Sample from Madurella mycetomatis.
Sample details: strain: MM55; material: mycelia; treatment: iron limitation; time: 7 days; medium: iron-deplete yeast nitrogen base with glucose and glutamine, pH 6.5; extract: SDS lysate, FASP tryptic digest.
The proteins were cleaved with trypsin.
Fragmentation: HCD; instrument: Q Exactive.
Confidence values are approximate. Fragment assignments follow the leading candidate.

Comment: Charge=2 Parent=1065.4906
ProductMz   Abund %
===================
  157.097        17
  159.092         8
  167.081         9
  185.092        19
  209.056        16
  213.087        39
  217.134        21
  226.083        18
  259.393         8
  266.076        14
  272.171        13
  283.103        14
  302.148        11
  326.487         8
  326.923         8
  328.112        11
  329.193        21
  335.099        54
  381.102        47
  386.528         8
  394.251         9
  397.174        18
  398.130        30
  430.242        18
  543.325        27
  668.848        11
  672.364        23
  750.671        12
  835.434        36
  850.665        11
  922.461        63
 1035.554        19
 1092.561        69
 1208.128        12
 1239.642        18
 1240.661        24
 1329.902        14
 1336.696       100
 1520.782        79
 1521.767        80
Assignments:
mz,ion
272.17,y2
329.19,y3
430.24,y4
543.33,y5
672.36,y6
835.43,y7
922.46,y8
1035.55,y9
1092.56,y10
1239.64,y11
1336.70,y12
668.85,y12^2+
1520.78,y14
226.08,b2
283.10,b3
398.13,b4
209.06,b2-17
266.08,b3-17
381.10,b4-17
157.10,internal-PS-28
167.08,internal-PS-18
185.09,internal-PS
213.09,internal-DP
302.15,internal-PFG
328.11,internal-DPD
397.17,internal-PDPS
ID: [Gln->pyro-Glu]-QNGDPDPSPFGLSYEITGPR (0.99)
Modifications: cyclisation to pyroglutamate on the N-terminus
Calculated monoisotopic mass: 2128.9702 Da
Precursor error: -1.6 ppm
Bonds covered: 15 of 19
Protein: NADPH--cytochrome P450 reductase (cprA, A0A175W4I6)
Position in protein: 496-515
Organism: Madurella mycetomatis
Neutral mass: 2128.967 Da